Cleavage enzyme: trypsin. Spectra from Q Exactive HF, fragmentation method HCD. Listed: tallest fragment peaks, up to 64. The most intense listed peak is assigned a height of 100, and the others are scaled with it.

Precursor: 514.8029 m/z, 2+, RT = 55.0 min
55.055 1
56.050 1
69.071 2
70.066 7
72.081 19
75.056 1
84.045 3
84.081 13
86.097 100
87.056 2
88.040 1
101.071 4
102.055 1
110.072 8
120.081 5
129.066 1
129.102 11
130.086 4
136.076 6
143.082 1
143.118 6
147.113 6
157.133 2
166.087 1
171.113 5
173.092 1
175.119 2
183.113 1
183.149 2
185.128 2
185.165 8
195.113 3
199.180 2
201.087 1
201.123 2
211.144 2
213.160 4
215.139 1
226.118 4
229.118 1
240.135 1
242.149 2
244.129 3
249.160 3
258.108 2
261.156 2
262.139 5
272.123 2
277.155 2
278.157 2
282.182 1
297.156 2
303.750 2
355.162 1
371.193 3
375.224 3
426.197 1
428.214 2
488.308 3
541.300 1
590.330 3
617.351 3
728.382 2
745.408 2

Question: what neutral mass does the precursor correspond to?
Using (m/z − 1.00728) × 2, the mass is 1027.591 Da.

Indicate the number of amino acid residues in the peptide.
9 amino acid residues.

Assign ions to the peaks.
E-H2O immonium 84.045 | K-NH3 immonium 84.081 | L/I immonium 86.097 | D immonium 88.040 | Q immonium 101.071 | E immonium 102.055 | y(1)-H2O 129.102 | y(1)-NH3 130.086 | a(2) 143.118 | y(1) 147.113 | b(2) 171.113 | internal-LD-CO 201.123 | internal-LD 229.118 | internal-IQ 242.149 | y(2)-H2O 244.129 | internal-QE 258.108 | y(2) 262.139 | internal-IQE 371.193 | y(3) 375.224 | internal-GIQE 428.214 | y(4) 488.308 | b(5) 541.300 | y(5) 617.351 | y(6)-NH3 728.382 | y(6) 745.408

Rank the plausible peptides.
{"LGIQELLDK": "high, 99%"}

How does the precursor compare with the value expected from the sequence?
Referenced to the computed m/z of 514.8030, the error is -0.1 ppm.

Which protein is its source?
ABC transporter ATP-binding protein (ysaC, A0A3F3H1W2), residues 130 to 138; the same sequence is also encoded elsewhere (other genes: 1).

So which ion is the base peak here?
The peak at m/z 86.097 comes from L/I immonium, that is, the immonium ion of leucine or isoleucine.

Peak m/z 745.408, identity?
m/z: 745.408 | Ion: y(6) | Description: the last 6 residues (QELLDK), charge 1+